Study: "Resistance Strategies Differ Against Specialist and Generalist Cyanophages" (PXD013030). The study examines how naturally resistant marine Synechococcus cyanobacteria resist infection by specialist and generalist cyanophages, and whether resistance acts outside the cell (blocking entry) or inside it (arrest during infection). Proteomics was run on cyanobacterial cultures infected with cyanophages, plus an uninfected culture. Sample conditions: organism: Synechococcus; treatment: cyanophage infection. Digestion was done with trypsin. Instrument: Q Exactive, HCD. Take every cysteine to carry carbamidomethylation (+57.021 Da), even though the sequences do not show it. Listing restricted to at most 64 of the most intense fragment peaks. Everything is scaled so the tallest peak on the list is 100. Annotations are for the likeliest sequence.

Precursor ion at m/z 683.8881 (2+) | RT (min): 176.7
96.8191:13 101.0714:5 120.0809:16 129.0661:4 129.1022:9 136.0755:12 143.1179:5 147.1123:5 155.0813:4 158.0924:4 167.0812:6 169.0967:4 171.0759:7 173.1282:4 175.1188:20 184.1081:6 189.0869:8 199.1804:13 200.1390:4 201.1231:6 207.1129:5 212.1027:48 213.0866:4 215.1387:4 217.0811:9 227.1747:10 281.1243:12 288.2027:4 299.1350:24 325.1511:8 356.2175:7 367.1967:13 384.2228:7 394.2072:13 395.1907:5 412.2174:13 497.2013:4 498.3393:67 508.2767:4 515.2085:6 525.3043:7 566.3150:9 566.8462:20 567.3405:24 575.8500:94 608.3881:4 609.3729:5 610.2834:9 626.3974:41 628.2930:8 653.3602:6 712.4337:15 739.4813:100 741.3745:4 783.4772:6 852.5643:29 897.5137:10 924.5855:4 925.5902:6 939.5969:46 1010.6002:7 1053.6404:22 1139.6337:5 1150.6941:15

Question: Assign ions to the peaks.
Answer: y(1) = 175.1188 | y(2) = 288.2027 | y(4) = 498.3393 | y(5) = 626.3974 | y(6) = 739.4813 | y(7) = 852.5643 | y(8) = 939.5969 | y(9) = 1053.6404 | y(10) = 1150.6941 | y(10)++ = 575.8500 | b(2) = 217.0811 | b(5) = 515.2085 | b(6) = 628.2930 | b(7) = 741.3745 | y(1)-NH3 = 158.0924 | y(5)-NH3 = 609.3729 | y(10)-H2O++ = 566.8462 | y(10)-NH3++ = 567.3405 | b(5)-H2O = 497.2013 | b(6)-H2O = 610.2834 | a(2) = 189.0869 | int(SI-CO) = 173.1282 | int(PN-CO) = 184.1081 | int(IL-CO) = 199.1804 | int(SI) = 201.1231 | int(PN) = 212.1027 | int(DP) = 213.0866 | int(IL) = 227.1747 | int(PNS-H2O) = 281.1243 | int(PNS) = 299.1350 | int(PNSI) = 412.2174 | int(PNSIL) = 525.3043 | int(PNSILQ) = 653.3602 | imm Q = 101.0714

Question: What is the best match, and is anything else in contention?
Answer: TDPNSILQPLLR, very high